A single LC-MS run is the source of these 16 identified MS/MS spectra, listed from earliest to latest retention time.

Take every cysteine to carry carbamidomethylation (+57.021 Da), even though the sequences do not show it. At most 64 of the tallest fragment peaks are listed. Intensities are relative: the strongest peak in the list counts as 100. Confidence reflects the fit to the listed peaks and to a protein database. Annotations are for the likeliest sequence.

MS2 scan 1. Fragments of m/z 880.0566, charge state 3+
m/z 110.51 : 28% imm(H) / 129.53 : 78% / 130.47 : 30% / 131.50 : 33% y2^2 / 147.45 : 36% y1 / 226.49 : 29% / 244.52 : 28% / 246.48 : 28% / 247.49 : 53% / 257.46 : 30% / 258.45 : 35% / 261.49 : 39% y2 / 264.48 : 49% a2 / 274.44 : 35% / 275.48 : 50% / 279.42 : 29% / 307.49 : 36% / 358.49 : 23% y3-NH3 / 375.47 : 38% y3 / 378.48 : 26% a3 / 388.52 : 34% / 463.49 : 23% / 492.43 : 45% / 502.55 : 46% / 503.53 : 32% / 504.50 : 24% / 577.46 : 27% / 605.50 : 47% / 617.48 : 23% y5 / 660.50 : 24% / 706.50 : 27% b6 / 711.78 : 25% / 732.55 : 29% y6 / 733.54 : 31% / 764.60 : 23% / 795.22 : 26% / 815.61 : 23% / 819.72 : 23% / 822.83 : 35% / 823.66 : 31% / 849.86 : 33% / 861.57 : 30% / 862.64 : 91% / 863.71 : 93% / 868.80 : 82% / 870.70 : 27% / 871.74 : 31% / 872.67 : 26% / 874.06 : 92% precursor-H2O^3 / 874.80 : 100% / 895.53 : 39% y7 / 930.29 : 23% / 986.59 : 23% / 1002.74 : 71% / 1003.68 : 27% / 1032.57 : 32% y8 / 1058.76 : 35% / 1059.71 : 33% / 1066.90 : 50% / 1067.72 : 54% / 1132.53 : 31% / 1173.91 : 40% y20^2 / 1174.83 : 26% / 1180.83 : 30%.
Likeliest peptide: QYNDANTRADEAQQHYDEINNK at M+1
Conf.: near certain

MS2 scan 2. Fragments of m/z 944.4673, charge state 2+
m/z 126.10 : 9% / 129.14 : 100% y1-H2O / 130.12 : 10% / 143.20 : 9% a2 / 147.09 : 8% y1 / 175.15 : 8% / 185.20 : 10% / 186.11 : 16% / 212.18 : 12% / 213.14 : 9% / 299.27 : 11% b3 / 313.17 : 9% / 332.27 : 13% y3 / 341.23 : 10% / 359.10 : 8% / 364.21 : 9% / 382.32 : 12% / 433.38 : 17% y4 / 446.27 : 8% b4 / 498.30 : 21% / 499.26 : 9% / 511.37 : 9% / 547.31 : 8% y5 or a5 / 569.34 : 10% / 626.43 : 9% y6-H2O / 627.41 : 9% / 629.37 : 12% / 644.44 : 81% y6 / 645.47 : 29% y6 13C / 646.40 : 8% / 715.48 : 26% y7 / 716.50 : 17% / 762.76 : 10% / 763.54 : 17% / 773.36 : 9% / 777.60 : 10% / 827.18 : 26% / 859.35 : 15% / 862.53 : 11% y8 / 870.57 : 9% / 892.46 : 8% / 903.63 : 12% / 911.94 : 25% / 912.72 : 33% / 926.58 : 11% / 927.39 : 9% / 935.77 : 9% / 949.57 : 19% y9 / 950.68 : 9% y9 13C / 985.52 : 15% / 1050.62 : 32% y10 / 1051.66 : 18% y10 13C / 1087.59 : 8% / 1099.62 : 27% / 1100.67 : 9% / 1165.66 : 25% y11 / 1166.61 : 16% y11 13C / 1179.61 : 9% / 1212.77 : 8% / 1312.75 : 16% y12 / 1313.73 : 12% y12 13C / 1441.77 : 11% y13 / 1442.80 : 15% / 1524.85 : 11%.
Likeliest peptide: GLKM[Oxidation]EFDTSFAPNTGKK at M+1
Conf.: near certain

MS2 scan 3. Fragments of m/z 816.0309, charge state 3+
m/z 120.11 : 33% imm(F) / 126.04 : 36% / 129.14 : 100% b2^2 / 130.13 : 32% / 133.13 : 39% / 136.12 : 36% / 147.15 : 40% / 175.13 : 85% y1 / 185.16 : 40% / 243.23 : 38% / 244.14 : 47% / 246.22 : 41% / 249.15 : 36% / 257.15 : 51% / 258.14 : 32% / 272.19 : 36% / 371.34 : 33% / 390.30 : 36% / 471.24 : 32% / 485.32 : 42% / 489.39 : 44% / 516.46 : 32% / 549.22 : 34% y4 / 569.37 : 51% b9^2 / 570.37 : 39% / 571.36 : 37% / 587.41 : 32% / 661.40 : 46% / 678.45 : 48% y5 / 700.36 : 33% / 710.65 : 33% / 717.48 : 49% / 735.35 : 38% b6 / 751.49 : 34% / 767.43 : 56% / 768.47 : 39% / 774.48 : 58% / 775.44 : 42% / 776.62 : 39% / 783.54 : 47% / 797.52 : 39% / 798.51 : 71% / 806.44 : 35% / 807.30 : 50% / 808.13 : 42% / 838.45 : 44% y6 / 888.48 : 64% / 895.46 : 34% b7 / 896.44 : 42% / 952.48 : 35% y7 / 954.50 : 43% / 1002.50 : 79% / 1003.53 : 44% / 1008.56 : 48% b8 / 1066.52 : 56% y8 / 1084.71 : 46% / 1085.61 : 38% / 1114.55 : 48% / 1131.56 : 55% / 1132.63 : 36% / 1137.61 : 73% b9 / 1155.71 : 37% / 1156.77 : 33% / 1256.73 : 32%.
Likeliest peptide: KKFESDCIELENNCENLM[Oxidation]R at M+1
Conf.: near certain

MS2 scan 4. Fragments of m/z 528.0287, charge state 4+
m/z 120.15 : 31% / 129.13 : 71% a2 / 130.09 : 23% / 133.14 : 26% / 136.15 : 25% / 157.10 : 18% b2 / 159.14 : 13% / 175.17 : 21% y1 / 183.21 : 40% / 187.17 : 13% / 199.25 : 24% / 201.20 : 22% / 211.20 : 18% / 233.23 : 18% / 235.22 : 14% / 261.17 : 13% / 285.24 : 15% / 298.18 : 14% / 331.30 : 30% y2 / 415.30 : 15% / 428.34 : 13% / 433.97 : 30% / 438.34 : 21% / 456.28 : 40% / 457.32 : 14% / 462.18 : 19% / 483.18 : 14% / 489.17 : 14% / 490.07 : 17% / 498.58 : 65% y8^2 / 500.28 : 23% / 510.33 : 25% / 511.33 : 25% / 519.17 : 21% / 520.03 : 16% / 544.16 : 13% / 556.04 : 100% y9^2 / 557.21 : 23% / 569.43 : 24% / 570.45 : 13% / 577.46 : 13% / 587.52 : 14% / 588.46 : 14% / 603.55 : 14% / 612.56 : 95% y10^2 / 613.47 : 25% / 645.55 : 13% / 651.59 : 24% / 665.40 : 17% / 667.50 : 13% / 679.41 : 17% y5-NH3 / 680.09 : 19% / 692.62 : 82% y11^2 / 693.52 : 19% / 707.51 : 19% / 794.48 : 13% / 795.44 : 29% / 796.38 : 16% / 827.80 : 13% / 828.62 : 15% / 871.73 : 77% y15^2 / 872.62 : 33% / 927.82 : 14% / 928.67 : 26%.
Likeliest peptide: GVPLSSALCLDEGLLHDRR at M+1
Conf.: near certain

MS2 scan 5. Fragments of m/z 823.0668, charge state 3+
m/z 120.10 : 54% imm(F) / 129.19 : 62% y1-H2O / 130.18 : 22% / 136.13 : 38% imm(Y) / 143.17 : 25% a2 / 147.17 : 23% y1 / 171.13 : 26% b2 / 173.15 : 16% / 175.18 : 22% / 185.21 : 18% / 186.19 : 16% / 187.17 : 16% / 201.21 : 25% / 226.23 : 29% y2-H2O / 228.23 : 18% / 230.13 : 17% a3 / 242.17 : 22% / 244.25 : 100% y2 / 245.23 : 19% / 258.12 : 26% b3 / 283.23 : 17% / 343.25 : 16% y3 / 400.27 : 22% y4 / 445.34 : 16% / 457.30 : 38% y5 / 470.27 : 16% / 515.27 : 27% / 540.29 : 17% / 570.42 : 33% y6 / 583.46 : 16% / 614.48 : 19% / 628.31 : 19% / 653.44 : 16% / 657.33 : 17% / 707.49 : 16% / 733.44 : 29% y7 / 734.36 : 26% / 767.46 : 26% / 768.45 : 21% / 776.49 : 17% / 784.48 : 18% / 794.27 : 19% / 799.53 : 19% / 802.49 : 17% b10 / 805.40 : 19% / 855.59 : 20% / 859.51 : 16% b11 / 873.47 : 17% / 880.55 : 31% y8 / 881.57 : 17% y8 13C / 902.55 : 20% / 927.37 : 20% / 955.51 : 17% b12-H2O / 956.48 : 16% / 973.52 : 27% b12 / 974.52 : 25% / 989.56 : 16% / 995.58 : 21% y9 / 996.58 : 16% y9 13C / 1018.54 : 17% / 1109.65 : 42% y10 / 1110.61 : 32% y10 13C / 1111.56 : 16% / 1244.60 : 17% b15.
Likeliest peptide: VASGTGGGSQGNVDGLNDFYLGGVPK at M+1
Conf.: near certain

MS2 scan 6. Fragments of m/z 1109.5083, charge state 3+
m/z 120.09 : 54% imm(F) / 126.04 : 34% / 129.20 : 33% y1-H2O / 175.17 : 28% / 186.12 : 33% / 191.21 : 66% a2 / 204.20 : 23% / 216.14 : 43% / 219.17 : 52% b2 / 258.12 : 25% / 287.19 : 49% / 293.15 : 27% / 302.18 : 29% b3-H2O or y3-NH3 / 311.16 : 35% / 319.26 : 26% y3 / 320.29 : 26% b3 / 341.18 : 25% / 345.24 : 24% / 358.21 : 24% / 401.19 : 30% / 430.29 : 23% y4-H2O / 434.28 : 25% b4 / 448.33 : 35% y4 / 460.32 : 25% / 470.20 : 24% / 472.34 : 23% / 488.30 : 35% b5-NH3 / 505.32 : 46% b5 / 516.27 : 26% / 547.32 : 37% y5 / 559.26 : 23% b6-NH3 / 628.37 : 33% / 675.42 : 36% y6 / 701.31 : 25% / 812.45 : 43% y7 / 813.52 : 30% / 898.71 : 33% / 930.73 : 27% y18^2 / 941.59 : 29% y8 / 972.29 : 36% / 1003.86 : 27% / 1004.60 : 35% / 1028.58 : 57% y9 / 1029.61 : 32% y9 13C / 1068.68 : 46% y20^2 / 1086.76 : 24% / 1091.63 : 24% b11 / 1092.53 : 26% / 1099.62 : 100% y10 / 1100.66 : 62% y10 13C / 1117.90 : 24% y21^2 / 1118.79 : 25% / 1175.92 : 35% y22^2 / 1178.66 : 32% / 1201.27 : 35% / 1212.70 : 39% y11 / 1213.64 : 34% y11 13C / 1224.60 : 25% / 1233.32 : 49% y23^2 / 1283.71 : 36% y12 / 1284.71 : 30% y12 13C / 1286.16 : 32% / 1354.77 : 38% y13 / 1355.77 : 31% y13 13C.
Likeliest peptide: AFTNAADGIDDVEFGM[Oxidation]VSDAAIASEHKVEGDK at M+1
Conf.: near certain

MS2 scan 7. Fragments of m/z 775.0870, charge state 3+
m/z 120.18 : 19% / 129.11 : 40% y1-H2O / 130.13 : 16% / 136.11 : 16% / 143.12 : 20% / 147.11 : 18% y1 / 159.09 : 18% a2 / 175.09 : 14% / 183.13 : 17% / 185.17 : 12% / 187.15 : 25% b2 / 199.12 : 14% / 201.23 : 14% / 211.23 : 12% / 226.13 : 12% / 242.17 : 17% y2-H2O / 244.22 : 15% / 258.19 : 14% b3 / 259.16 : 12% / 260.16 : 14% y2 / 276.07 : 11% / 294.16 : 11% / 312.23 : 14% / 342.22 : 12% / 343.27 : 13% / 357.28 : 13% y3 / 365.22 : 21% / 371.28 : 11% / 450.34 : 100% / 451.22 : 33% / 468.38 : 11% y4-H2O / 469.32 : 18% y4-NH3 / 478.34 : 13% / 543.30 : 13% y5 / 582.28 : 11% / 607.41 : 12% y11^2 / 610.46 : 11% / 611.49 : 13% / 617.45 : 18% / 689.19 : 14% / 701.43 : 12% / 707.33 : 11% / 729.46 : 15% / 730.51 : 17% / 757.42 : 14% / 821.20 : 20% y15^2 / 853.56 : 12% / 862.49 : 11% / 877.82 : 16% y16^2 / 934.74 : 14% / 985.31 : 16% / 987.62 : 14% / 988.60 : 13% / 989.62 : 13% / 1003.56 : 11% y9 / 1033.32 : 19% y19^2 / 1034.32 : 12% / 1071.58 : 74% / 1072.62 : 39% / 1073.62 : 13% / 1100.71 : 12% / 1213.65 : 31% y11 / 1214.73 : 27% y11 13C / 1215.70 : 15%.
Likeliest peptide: GEAPTLLADLKPIETTEGEPIK at M+1
Conf.: very likely

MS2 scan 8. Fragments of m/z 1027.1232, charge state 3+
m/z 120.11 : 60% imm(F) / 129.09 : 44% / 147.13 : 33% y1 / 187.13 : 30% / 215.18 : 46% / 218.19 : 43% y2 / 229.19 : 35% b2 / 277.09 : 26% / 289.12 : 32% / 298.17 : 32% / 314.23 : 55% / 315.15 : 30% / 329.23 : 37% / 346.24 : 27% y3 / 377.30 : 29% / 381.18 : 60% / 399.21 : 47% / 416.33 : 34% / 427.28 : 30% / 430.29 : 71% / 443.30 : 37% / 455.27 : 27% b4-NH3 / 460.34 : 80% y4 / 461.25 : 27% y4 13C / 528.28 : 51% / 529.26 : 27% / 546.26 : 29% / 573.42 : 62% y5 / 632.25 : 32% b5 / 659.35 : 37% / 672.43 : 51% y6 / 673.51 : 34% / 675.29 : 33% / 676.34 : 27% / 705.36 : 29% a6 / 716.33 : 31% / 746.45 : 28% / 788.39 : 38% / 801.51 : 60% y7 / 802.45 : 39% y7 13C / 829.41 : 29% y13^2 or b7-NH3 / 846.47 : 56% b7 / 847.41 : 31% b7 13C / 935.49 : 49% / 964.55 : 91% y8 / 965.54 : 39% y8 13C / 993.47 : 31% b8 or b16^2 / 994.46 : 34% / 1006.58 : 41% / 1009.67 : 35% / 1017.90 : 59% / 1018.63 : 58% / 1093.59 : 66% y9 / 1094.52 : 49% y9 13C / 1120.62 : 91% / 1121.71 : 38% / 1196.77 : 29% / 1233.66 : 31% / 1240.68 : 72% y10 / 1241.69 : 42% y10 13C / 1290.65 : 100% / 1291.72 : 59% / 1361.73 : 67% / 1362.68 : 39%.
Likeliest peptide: NNDKCTIFNDAQECQFEYEVLNQAK at M+1
Conf.: near certain

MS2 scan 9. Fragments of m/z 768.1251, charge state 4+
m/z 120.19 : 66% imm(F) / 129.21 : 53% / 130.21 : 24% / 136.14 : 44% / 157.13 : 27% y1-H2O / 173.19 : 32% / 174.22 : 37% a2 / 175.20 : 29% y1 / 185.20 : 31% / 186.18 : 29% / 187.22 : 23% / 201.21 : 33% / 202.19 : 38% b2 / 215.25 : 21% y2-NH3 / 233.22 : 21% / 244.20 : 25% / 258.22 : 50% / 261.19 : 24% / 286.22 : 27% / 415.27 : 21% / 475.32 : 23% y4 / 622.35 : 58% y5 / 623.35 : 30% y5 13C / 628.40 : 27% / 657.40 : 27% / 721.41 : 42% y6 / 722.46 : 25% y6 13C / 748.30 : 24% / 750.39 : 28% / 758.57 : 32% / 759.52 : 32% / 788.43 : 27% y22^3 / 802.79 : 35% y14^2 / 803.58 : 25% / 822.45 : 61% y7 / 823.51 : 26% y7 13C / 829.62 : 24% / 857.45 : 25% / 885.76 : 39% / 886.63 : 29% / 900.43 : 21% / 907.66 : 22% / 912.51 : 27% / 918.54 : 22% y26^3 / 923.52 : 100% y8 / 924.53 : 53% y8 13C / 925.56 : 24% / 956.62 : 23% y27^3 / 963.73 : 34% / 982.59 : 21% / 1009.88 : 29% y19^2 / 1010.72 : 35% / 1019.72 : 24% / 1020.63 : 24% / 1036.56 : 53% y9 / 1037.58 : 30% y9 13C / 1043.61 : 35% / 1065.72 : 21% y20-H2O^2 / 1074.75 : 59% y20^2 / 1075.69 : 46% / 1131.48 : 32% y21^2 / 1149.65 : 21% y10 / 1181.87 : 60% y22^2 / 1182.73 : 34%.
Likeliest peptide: NSDGSFVTIEGGKGDPDKDLLTTVFENGR at M+1
Conf.: near certain

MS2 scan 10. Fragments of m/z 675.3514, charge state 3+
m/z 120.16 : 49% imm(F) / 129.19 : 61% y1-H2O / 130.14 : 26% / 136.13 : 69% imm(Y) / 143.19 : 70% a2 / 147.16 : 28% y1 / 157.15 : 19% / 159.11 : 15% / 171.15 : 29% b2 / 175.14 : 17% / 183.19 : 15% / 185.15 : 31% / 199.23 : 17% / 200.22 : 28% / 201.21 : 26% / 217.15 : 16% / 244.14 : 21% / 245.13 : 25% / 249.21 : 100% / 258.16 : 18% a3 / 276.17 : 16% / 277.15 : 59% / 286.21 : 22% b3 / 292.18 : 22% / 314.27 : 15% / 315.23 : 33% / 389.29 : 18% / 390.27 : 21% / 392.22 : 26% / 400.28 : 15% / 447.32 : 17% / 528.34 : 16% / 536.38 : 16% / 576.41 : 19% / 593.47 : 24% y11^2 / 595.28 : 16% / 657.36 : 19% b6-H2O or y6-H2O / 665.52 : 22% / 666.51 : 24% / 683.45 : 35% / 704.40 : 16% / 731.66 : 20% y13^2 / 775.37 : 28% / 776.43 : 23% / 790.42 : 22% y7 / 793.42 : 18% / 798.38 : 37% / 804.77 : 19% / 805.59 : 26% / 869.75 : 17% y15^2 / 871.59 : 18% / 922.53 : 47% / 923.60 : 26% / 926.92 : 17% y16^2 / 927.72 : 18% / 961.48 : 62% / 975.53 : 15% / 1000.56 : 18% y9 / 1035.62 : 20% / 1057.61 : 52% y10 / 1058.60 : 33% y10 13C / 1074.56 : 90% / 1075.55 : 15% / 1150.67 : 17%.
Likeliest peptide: GLDEFIYKGPLDSDNLVK at M+1
Conf.: near certain

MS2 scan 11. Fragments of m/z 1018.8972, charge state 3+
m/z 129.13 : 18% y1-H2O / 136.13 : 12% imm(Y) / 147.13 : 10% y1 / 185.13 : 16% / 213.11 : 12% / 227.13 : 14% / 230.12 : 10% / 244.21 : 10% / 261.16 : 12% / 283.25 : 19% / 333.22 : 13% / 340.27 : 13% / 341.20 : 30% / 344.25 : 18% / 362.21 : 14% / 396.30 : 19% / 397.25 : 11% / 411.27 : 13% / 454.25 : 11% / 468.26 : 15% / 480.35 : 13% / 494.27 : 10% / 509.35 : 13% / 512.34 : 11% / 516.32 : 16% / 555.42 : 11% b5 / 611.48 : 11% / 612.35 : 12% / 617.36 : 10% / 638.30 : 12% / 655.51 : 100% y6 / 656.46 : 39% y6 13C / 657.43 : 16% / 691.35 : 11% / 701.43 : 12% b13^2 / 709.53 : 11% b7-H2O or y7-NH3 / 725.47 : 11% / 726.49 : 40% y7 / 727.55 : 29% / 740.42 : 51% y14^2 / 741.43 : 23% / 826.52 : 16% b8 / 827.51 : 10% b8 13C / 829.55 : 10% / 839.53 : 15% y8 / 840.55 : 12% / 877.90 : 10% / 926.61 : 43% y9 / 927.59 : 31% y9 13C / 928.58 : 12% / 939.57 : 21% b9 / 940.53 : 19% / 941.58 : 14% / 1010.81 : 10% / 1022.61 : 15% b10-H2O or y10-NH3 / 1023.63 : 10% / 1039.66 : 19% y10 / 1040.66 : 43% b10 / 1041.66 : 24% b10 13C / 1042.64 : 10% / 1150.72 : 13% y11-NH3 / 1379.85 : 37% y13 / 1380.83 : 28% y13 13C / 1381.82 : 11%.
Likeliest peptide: SKPEIATVITPYTATTPDQLSLAPGQLIK at M+1
Conf.: near certain

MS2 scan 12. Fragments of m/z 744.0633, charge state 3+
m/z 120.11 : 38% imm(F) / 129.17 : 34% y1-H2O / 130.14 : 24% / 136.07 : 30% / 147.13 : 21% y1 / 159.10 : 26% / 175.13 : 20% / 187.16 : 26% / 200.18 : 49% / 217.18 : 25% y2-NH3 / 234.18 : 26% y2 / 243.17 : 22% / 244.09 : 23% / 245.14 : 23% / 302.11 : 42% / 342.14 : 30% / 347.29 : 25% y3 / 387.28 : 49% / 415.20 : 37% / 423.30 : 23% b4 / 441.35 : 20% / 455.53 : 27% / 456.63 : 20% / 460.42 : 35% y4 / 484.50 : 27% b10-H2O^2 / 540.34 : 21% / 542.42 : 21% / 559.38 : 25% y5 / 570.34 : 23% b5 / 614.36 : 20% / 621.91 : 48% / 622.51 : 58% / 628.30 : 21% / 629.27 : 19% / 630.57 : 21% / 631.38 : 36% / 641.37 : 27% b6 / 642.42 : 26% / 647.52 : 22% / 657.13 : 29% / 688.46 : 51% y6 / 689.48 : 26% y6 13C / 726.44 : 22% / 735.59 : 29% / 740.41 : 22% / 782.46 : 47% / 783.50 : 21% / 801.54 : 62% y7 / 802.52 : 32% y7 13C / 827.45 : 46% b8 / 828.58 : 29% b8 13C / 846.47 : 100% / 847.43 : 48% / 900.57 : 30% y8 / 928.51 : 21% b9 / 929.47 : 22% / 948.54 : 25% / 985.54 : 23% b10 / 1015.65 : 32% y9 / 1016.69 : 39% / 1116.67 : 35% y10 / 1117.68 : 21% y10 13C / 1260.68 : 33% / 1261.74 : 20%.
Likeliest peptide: TALHFAADTGQTDVIEVLLSK at M+1
Conf.: near certain

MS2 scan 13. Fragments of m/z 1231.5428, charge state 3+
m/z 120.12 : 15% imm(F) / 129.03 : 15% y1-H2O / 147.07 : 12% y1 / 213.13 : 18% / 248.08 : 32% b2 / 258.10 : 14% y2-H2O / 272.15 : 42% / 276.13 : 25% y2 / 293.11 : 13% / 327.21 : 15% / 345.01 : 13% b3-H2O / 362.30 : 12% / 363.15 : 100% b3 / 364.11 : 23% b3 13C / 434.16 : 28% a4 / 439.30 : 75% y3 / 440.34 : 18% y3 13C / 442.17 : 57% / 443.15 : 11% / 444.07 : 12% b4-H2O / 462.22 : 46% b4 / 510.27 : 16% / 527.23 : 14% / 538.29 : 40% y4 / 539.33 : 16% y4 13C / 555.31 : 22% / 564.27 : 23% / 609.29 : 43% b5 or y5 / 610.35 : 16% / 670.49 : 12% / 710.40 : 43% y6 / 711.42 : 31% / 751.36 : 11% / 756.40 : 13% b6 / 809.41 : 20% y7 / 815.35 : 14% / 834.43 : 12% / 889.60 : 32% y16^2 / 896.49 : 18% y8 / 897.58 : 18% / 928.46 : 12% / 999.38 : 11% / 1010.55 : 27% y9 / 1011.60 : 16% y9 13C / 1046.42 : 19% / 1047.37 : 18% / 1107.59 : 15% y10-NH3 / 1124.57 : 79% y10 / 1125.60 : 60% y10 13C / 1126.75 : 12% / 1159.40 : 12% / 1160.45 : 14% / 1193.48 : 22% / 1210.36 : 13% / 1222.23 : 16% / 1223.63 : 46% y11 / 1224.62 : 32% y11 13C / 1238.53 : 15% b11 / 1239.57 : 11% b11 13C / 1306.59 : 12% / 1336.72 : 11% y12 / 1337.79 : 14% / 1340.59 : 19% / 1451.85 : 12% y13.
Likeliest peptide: SCDVFFCAGGHGPM[Oxidation]FDLPDNDLVNNSVTAVYEK at M+1
Conf.: very likely

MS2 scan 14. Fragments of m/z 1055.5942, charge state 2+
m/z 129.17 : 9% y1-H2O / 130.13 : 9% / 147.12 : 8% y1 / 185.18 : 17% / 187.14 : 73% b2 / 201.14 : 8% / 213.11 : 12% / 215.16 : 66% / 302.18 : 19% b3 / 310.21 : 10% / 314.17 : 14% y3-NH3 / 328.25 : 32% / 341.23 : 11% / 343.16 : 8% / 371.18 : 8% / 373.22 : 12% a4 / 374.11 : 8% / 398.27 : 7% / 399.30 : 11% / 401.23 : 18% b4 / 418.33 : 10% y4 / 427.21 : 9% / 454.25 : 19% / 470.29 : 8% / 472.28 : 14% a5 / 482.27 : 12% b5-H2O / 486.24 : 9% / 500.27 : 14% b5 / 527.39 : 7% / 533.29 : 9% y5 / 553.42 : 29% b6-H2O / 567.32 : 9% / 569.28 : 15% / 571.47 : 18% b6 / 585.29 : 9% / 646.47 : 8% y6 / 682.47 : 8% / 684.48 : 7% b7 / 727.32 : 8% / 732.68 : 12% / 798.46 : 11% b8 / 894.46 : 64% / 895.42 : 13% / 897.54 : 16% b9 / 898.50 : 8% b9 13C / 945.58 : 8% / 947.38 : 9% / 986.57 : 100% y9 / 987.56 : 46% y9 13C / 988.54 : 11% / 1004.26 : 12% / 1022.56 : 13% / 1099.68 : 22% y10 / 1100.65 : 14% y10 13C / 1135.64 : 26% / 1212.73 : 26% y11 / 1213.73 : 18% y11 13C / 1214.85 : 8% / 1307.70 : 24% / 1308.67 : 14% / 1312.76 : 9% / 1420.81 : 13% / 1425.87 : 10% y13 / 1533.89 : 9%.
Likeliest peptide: SVDVVALNVLLPQDIDSAIK at M+1
Conf.: near certain

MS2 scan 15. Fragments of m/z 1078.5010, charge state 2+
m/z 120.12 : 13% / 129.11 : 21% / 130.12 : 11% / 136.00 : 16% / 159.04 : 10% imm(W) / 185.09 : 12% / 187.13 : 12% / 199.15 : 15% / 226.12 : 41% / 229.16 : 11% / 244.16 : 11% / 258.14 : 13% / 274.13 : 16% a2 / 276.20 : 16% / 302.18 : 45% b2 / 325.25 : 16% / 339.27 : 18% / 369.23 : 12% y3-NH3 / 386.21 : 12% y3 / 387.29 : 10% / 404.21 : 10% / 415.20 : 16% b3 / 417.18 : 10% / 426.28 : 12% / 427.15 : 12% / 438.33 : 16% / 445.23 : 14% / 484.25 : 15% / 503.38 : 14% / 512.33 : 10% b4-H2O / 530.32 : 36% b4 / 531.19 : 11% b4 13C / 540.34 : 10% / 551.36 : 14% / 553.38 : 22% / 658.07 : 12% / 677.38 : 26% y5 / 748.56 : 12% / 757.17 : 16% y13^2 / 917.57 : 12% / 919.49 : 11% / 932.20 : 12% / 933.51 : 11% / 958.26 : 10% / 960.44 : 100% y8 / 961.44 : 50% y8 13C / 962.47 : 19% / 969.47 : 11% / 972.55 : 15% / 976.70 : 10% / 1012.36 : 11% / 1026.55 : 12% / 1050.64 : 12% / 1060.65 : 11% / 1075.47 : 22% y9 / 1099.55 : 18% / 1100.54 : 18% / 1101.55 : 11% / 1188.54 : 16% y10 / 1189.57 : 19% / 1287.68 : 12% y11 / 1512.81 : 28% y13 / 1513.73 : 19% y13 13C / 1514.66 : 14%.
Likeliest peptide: DWLDIPQVLDPADMCNPR at M+1
Conf.: near certain

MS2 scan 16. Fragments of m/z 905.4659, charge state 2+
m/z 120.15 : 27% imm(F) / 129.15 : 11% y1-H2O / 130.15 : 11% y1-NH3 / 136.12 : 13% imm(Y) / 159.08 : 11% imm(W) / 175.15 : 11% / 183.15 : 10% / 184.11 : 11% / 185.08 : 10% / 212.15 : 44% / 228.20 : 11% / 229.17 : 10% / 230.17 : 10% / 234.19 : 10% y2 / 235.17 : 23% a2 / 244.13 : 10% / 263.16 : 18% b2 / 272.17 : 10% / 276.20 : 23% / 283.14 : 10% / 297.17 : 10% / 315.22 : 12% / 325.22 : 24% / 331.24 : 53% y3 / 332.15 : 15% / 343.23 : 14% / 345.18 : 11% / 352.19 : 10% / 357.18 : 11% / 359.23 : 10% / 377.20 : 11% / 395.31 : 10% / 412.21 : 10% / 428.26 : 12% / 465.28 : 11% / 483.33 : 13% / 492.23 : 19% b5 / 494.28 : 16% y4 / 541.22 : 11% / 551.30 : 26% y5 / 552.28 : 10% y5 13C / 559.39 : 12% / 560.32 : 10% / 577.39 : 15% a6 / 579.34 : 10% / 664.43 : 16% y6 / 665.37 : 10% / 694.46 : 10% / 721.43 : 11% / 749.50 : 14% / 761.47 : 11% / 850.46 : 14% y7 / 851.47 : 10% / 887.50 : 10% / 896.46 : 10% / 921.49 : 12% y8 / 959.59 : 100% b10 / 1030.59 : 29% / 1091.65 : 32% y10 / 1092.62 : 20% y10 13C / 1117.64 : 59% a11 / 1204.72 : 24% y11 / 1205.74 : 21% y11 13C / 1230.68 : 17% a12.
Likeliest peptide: DFDGGILGLAWIGYPSK at M+1
Conf.: near certain

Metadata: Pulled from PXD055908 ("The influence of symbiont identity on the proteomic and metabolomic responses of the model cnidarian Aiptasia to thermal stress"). Sampled organism(s): Exaiptasia diaphana. Sample conditions: material: host tissue fraction (symbionts removed). The enzyme used for digestion was trypsin. Fragmentation by HCD; spectra measured on Orbitrap Fusion Lumos. Fragments were measured at unit resolution, so match them within 0.5 m/z.